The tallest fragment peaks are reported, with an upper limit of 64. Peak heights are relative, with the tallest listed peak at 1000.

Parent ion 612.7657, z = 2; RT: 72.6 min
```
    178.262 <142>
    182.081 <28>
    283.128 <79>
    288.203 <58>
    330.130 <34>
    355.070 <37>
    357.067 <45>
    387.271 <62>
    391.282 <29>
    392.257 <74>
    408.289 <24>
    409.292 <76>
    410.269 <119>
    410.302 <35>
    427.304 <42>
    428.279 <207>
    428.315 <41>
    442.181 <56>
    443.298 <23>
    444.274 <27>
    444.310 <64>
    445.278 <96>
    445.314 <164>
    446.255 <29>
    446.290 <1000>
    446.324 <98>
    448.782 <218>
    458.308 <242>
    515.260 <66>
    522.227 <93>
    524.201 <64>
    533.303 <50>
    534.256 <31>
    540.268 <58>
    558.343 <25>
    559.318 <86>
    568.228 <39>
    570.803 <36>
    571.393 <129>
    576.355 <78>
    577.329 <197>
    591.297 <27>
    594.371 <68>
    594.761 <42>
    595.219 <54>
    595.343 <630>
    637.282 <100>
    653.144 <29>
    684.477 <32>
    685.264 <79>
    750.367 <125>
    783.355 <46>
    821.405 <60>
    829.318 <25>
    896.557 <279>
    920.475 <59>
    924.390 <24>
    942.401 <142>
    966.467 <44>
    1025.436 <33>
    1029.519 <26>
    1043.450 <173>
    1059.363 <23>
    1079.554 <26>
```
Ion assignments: y1 at 182.081, y2 at 283.128, y5 at 540.268, y8 at 783.355, b3 at 442.181, b6 at 685.264, b8 at 829.318, b9 at 942.401, b10 at 1043.450, b9-H2O at 924.390, b10-H2O at 1025.436
Interpretation: M[Oxidation]FFGGEGSLTY (prob. 90%)
Formula: C56H77N11O18S; Matched intensity: 12%; Bond coverage: 5 of 10; Species: Homo sapiens; Precursor neutral mass: 1223.517 Da; Order not shown by the fragments: M1-F3, G4-E6, G7-S8

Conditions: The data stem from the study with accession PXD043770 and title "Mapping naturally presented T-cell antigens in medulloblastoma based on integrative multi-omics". Sample source (organism): Homo sapiens. Experimental condition: material: brain tumor tissue; clinical group: medulloblastoma; extract: HLA class I immunoprecipitation (W6/32). Protease treatment was omitted before the peptides were measured. Fragmentation: CID; instrument: Orbitrap Fusion Lumos.